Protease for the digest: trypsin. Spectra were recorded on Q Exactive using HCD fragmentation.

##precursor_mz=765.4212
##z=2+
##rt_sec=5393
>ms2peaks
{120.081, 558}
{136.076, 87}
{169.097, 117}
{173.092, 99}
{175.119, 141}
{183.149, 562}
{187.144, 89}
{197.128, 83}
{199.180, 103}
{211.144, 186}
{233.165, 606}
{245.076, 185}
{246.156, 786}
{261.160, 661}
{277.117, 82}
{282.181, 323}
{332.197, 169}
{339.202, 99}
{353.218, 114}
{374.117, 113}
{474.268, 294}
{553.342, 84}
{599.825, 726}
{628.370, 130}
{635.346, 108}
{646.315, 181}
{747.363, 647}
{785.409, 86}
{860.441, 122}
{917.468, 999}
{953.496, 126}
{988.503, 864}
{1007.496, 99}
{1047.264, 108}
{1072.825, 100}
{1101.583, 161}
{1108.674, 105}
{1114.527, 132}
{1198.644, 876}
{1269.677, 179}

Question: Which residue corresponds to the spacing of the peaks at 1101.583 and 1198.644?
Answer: Spacing 97.061 -> proline (P), residue mass 97.053.

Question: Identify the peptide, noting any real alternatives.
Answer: FLAPLAGLTGDLDAR
Estimated confidence: 99%
Runners-up: n/a

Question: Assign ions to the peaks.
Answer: imm(F) = 120.08 | internal AP = 169.10 | y1 = 175.12 | internal PL-28 = 183.15 | internal PL = 211.14 | a2 = 233.17 | y2 = 246.16 | b2 = 261.16 | internal LAP = 282.18 | b3 = 332.20 | internal PLAG = 339.20 | internal APLA = 353.22 | y4 = 474.27 | y12^2 = 599.83 | y13^2 = 635.35 | y6 = 646.32 | y7 = 747.36 | y8 = 860.44 | y9 = 917.47 | y10 = 988.50 | y11 = 1101.58 | y12 = 1198.64 | y13 = 1269.68